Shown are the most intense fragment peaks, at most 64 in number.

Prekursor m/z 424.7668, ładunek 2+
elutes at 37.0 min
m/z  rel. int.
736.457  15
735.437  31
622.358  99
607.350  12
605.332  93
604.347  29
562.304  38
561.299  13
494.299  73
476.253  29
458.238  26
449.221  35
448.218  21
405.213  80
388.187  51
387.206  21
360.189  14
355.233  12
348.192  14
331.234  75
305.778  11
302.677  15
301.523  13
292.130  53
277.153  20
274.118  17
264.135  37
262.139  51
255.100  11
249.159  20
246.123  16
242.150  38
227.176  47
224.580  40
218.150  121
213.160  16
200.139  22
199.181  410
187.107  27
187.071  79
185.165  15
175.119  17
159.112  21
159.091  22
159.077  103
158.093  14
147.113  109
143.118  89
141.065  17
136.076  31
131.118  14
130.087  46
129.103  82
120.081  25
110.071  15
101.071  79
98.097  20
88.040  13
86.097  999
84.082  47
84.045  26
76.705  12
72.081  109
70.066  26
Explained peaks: imm. Q-NH3 84.045; imm. K-NH3 84.082; imm. L/I 86.097; imm. Q 101.071; y1-H2O 129.103; y1-NH3 130.087; imm. Y 136.076; y1 147.113; a2 199.181; y2-H2O 200.139; y2 218.150; b2 227.176; internal-LQ 242.150; internal-YL-CO 249.159; internal-QY-CO 264.135; internal-YL 277.153; internal-QY 292.130; y3 331.234; internal-YLA 348.192; b3 355.233; internal-LQY 405.213; internal-QYLA 476.253; y4 494.299; y5-NH3 605.332; y5 622.358; y6 735.437
ID: LLQYLAK
Reliability: 0.99
Mods: none
Monoisotopic mass: 847.5167 Da
Precursor mass error: +2.7 ppm
Intensity explained: 71%
Backbone bonds with an ion: 6 of 6
Protein match: Small ribosomal subunit protein uS15 (rpsO, A0ABY6ICN3)
Protein positions: 66-72
Order not shown by the fragments: none

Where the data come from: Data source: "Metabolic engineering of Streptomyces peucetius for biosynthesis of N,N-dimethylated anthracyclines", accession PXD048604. This one is from Streptomyces peucetius subsp. caesius. Peptides were generated by digestion with trypsin. MS instrument: Q Exactive HF | fragmentation: HCD.